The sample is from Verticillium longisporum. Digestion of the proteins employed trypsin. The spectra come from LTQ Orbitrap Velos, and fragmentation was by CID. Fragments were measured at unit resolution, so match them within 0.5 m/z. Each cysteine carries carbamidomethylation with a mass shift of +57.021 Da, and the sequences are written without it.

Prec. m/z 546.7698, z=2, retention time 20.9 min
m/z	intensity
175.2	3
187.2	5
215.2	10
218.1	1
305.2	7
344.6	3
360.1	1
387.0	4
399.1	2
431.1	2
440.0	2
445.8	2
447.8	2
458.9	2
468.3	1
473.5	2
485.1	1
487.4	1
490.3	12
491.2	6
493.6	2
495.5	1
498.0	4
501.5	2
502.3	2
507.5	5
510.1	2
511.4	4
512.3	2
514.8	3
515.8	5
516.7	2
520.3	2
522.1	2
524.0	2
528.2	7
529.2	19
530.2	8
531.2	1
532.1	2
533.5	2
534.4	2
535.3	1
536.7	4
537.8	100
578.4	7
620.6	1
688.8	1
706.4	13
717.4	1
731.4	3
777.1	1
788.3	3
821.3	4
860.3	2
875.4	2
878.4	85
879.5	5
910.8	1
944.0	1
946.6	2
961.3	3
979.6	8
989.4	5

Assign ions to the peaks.
187.2 (a_2); 215.2 (b_2); 305.2 (y_3); 490.3 (y_9^2); 537.8 (precursor-H2O^2); 578.4 (y_5); 706.4 (y_6); 788.3 (b_7); 821.3 (y_7); 878.4 (y_8); 879.5 (y_8 M+1); 979.6 (y_9)

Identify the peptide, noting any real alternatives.
  LTGDQSWSAK	99%

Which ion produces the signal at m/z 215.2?
m/z 215.2 is identified as b_2, representing the first 2 residues (LT), charge 1+.

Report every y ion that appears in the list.
y3, y5, y6, y7, y8 and y9.

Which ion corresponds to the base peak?
That peak, m/z 537.8, is precursor-H2O^2: the whole peptide after loss of water.

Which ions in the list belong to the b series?
b2 and b7.